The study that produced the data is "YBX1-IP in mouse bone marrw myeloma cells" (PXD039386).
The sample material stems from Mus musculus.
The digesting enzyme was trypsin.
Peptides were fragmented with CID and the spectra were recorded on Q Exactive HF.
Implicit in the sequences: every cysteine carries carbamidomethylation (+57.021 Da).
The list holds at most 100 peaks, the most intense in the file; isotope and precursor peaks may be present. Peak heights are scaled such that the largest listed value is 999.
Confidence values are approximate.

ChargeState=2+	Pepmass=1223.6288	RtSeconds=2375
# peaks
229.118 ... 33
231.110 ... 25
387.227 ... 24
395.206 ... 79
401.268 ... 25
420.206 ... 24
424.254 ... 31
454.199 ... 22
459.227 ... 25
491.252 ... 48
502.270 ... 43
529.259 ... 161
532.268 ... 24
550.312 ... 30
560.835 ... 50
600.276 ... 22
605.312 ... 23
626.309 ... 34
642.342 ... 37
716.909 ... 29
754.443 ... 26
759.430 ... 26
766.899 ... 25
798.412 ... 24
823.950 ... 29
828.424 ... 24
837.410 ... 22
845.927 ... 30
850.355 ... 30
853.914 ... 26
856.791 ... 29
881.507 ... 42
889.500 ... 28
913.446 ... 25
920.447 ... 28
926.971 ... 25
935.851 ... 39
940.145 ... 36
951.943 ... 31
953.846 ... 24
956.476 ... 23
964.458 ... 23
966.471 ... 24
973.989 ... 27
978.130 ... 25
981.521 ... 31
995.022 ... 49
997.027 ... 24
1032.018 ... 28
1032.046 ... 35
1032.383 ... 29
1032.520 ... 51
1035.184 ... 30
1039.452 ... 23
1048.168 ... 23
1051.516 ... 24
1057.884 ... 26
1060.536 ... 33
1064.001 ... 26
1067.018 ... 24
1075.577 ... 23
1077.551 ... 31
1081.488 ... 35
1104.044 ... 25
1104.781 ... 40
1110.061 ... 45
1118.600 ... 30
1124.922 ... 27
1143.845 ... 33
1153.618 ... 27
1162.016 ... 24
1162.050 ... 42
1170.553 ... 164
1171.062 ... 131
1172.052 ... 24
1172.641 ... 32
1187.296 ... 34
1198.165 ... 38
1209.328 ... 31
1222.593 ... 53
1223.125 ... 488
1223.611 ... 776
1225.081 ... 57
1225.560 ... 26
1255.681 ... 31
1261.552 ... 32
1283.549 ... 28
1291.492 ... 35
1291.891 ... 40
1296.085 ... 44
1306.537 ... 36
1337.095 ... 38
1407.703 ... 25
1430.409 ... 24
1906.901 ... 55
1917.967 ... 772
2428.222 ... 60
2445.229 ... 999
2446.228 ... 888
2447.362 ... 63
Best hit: DLTQAPPPSGLQGLDDIGYIGYR, probability 0.90
Mods: none
Elemental formula: C109H168N28O36
Share of listed intensity explained: 28%
Bond coverage: 8 of 22
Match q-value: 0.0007
Protein match: Rho GTPase-activating protein 23 (Arhgap23, Q69ZH9)
Residues the ladder does not order: D1-L2, T3-Q4, P7-G10, Q12-D15, D16-I20, G21-R23
Fragment ions: 395.206 (y3); 956.476 (y8); 1917.967 (y18); 995.022 (y19^2); 229.118 (b2); 529.259 (b5); 626.309 (b6); 964.458 (b10); 1077.551 (b11); 491.252 (y4-NH3); 853.914 (y16-NH3^2); 1060.536 (b11-NH3); 1223.611 (prec^2)